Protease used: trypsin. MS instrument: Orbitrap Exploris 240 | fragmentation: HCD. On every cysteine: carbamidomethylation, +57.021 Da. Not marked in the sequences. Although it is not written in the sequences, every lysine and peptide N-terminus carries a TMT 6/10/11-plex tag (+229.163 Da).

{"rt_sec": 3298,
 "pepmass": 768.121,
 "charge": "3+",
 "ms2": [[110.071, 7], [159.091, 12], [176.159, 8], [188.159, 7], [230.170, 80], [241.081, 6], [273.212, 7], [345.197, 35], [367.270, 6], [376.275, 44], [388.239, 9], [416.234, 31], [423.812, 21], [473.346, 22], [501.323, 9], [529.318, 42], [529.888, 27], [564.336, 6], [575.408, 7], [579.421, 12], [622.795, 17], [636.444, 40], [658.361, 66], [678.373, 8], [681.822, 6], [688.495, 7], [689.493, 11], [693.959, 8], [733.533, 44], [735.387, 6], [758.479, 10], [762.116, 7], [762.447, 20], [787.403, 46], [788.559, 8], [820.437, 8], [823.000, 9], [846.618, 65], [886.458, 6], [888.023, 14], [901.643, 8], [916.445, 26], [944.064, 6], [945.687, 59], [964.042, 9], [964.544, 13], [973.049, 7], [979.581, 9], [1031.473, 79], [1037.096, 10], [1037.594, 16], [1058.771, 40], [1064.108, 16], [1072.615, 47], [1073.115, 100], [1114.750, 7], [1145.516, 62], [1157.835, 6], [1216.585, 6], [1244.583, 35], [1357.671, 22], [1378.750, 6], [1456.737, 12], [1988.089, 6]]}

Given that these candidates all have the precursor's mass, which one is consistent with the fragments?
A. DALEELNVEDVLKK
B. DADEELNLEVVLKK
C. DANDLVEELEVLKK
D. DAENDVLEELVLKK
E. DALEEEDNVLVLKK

E. b and y ions matched: 19 for A, 14 for B, 14 for C, 17 for D and 29 for E.

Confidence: 0.99
Explained peaks:
376.275 → y1 +K
733.533 → y2 +K
367.270 → y2^2
846.618 → y3 +L
423.812 → y3^2
945.687 → y4 +V
473.346 → y4^2
1058.771 → y5 +L
529.888 → y5^2
1157.835 → y6 +V
579.421 → y6^2
636.444 → y7^2 +N
693.959 → y8^2 +D
758.479 → y9^2 +E
823.000 → y10^2 +E
944.064 → y12^2 +LE
979.581 → y13^2 +A
345.197 → b1 +D
416.234 → b2 +A
529.318 → b3 +L
658.361 → b4 +E
787.403 → b5 +E
916.445 → b6 +E
1031.473 → b7 +D
1145.516 → b8 +N
1244.583 → b9 +V
1357.671 → b10 +L
1456.737 → b11 +V
964.042 → b13^2 +LK
388.239 → a2
501.323 → a3
1216.585 → a9
762.116 → precursor-H2O^3
762.447 → precursor-NH3^3
230.170 → tag ion
964.544 → b13^2 M+1